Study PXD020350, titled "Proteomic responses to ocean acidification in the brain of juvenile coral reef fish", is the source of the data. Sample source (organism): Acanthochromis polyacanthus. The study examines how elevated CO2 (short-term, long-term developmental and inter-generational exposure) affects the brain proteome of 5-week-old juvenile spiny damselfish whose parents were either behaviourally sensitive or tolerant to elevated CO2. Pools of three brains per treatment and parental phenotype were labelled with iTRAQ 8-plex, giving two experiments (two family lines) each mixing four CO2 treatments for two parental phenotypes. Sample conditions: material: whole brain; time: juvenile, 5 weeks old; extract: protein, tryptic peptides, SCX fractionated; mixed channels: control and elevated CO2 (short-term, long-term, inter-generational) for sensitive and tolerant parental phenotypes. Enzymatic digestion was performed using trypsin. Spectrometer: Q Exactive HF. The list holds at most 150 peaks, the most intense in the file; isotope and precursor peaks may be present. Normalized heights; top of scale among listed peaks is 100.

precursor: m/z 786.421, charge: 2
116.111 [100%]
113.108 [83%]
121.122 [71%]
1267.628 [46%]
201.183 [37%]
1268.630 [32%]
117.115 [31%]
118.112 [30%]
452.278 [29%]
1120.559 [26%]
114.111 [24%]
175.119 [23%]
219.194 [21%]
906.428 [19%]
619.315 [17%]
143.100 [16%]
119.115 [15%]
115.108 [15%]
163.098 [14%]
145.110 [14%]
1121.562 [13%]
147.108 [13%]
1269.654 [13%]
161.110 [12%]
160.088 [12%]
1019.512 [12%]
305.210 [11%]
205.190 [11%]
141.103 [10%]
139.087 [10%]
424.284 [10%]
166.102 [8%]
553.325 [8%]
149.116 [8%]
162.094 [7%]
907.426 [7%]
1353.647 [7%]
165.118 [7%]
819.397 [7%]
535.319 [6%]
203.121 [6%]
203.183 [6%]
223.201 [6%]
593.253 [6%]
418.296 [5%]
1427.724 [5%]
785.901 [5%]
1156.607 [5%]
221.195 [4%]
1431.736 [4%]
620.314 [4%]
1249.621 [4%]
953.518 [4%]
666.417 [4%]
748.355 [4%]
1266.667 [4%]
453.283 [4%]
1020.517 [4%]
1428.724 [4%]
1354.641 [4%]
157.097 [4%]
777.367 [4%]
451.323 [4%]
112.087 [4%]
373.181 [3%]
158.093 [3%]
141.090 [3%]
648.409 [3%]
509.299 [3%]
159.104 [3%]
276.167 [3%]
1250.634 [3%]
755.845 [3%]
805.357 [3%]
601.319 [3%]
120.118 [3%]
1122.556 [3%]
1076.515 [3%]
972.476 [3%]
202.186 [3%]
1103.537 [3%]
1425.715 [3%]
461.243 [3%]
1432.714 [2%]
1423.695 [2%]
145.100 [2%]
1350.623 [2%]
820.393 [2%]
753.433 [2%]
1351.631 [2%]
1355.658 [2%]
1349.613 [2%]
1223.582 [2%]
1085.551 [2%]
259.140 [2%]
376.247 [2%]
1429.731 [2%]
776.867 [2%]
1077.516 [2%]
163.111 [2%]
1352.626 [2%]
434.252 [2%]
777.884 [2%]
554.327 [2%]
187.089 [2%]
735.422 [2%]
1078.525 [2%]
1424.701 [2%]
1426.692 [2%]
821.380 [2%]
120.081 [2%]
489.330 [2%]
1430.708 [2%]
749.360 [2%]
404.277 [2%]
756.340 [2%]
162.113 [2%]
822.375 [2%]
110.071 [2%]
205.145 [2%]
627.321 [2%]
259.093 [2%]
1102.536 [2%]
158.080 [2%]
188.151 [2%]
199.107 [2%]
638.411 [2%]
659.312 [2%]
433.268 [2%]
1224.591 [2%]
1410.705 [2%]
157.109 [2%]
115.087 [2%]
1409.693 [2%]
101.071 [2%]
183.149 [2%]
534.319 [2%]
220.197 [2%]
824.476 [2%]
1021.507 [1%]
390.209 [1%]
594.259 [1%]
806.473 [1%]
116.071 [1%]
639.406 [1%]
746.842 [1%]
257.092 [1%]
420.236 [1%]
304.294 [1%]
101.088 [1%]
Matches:
  (+304.21)-FTISAEGTANTR (99%)
Formula: C60[13C]7H110N19[15N]O23; Theoretical neutral mass: 1570.8258 Da; Share of listed intensity explained: 55%; Bonds covered: 10 of 11; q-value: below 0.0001; Precursor neutral mass: 1570.827 Da
Explained peaks: imm R-NH3 = 112.087; reporter = 113.108; reporter = 114.111; reporter = 115.108; reporter = 116.111; reporter = 117.115; reporter = 118.112; reporter = 119.115; reporter = 120.118; reporter = 121.122; y1-H2O+ = 157.109; y1-NH3+ = 158.093; y1+ = 175.119; y2-NH3+ = 259.140; y2+ = 276.167; tag ion = 305.210; y3-NH3+ = 373.181; y3+ = 390.209; a1+ = 424.284; b1+ = 452.278; b1+ iso1 = 453.283; y4+ = 461.243; b2-H2O+ = 535.319; b2+ = 553.325; b2+ iso1 = 554.327; y6+ = 619.315; y6+ iso1 = 620.314; a3+ = 638.411; b3-H2O+ = 648.409; b3+ = 666.417; b4-H2O+ = 735.422; y7+ = 748.355; y7+ iso1 = 749.360; b4+ = 753.433; b5-H2O+ = 806.473; y8+ = 819.397; b5+ = 824.476; y9+ = 906.428; y9+ iso1 = 907.426; b6+ = 953.518; y10+ = 1019.512; y10+ iso1 = 1020.517; y11-H2O+ = 1102.536; y11-NH3+ = 1103.537; y11+ = 1120.559; y11+ iso1 = 1121.562; y11+ iso2 = 1122.556